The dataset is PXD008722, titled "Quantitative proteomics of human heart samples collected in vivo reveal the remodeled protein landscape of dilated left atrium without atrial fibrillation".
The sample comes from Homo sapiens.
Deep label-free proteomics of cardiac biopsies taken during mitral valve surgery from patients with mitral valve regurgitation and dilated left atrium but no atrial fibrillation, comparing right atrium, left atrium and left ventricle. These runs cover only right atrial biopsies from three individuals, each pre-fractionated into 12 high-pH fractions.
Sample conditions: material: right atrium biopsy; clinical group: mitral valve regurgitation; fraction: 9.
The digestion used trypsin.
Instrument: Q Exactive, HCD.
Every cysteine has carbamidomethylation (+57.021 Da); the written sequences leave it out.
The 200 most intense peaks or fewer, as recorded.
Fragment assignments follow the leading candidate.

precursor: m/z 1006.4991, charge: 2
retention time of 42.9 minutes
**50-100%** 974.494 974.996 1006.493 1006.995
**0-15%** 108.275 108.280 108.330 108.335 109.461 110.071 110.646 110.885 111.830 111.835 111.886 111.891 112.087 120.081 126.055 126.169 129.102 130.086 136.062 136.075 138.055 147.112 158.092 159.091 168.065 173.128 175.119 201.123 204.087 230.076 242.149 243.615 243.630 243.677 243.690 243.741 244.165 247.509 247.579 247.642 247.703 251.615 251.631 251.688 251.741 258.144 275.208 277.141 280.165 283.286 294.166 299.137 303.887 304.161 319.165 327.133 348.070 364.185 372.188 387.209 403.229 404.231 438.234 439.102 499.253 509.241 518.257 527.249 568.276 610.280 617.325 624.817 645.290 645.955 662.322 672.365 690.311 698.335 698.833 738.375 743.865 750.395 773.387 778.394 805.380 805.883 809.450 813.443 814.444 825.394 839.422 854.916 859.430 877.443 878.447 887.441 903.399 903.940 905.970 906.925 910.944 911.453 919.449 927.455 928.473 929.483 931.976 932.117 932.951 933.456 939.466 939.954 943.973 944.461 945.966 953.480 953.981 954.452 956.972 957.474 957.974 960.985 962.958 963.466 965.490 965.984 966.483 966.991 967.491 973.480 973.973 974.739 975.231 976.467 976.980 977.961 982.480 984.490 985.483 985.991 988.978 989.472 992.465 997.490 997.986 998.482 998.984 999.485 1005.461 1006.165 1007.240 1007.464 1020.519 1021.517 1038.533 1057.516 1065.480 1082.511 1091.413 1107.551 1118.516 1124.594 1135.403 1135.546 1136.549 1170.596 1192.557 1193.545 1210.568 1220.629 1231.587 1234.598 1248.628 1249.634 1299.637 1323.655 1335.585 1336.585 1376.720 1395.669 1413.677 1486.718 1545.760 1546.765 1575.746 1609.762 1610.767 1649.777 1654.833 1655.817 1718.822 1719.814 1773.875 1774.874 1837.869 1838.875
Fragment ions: 110.071: H immonium | 112.087: R-NH3 immonium | 158.092: y1-NH3 | 175.119: y1 | 277.141: b2-NH3 | 294.166: b2 | 304.161: y2 | 403.229: y3 | 404.231: y3 isotope | 518.257: y4 | 568.276: b9^2+ | 617.325: y5 | 624.817: b10^2+ | 698.335: b11^2+ | 698.833: b11^2+ isotope | 750.395: a6 | 778.394: b6 | 805.380: b13^2+ | 805.883: b13^2+ isotope | 813.443: y7-CH4SO | 814.444: y7-CH4SO isotope | 854.916: b14^2+ | 859.430: y7-H2O | 877.443: y7 | 878.447: y7 isotope | 928.473: y8-CH4SO | 929.483: y8-CH4SO isotope | 974.494: p-CH4SO^2+ | 974.996: p-CH4SO^2+ isotope | 992.465: y8 | 997.490: p-H2O^2+ | 997.986: p-NH3^2+ | 998.482: p-NH3^2+ isotope | 998.984: p-NH3^2+ 2nd isotope | 999.485: p-NH3^2+ 3rd isotope | 1006.493: p^2+ | 1006.995: p^2+ isotope | 1020.519: b8 | 1021.517: b8 isotope | 1057.516: y9-CH4SO | 1107.551: a9 | 1118.516: b9-NH3 | 1135.546: b9 | 1136.549: b9 isotope | 1170.596: y10-CH4SO | 1220.629: a10 | 1234.598: y10 | 1248.628: b10 | 1249.634: b10 isotope | 1299.637: y11-CH4SO | 1395.669: b11 | 1413.677: y12-CH4SO | 1545.760: b13-CH4SO | 1546.765: b13-CH4SO isotope | 1609.762: b13 | 1610.767: b13 isotope | 1654.833: y14-CH4SO | 1718.822: y14 | 1719.814: y14 isotope | 1773.875: b15-CH4SO | 1774.874: b15-CH4SO isotope | 1837.869: b15 | 1838.875: b15 isotope
Top candidate: HRLQNEIEDLM[Oxidation]VDVER
Confidence in the match: 90%
Modified residues: oxidation on M11; Formula: C83H138N26O30S; Precursor mass error: +2.2 ppm; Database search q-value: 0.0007